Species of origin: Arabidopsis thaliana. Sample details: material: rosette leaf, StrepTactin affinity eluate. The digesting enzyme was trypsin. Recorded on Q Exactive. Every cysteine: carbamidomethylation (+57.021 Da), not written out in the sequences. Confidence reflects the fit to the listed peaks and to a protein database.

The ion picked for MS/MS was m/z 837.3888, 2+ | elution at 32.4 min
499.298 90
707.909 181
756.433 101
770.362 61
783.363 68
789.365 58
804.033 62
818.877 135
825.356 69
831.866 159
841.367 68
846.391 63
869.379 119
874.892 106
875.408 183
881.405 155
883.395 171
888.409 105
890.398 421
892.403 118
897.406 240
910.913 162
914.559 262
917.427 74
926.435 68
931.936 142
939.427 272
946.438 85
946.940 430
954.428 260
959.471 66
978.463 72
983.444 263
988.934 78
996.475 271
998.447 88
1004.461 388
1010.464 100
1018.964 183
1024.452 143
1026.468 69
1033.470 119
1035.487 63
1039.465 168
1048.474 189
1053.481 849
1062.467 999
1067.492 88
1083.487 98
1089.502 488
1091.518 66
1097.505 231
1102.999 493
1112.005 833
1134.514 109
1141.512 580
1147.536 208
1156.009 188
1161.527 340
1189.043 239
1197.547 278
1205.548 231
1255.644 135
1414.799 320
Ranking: no reliable match
Observed mass: 1672.763 Da